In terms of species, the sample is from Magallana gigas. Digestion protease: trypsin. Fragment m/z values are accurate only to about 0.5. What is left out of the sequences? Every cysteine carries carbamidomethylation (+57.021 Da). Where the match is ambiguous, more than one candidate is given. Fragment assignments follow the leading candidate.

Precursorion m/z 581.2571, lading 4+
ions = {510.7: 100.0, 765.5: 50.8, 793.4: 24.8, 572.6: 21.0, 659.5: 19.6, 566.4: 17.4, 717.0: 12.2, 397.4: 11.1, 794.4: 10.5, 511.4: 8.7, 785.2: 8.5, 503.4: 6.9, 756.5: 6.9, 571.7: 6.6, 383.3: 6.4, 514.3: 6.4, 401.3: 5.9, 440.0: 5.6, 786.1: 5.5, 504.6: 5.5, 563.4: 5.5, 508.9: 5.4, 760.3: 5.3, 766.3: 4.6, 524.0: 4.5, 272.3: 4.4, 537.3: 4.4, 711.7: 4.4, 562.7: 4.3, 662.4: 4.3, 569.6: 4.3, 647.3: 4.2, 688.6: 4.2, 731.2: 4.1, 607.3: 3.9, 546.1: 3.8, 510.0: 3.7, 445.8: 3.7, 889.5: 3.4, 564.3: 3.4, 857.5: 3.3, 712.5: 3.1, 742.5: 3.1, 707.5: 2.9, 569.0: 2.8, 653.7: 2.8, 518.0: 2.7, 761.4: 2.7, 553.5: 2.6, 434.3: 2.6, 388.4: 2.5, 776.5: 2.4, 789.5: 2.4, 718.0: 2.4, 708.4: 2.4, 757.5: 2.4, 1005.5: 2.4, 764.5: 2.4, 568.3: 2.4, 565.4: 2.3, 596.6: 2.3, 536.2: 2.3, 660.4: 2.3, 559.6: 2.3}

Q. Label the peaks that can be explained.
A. y10^2 (566.4) | y11^2 +W (659.5) | y12^2 +D (717.0) | y13^2 +P (765.5) | y13^3 (510.7) | y14^3 +W (572.6) | b5 (607.3) | b6 +W (793.4) | b6^2 (397.4) | b8 +PD (1005.5) | b6 iso1 (794.4)

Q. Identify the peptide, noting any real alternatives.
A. MKAEFWPDWDDCITHGGTR (high)

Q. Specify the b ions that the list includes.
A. b5, b6 and b8.

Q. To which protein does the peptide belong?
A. Uncharacterized protein (CGI_10007879, K1PND3), residues 132 to 150; number of other genes with the same peptide: 7.

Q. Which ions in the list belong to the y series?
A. y10, y11, y12, y13 and y14.